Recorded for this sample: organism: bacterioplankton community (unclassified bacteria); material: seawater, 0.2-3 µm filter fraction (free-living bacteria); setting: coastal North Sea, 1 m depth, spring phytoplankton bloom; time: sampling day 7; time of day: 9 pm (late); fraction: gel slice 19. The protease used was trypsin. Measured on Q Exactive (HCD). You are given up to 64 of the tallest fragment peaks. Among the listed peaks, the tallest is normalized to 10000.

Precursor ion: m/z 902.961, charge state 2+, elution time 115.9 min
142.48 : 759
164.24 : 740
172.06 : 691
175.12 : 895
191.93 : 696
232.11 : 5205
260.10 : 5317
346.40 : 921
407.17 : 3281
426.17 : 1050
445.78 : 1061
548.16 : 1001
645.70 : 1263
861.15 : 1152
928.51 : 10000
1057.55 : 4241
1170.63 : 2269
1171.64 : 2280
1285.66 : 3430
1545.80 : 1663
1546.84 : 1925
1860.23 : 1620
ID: C[Carbamidomethyl]VFLDLEPTVIDEVR
Estimated probability: 0.99
Runners-up: none found
Molecular formula: C80H129N19O26S; Calculated mass: 1803.9077 Da; Intensity explained: 75%; Bonds covered: 7 of 14; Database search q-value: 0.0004; Residues the ladder does not order: C1-V2, P8-V14
Marked peaks: y(1) (175.12), a(2) (232.11), b(2) (260.10), b(3) (407.17), y(8) (928.51), y(9) (1057.55), y(10) (1170.63), y(10) M+1 (1171.64), y(11) (1285.66), y(13) (1545.80)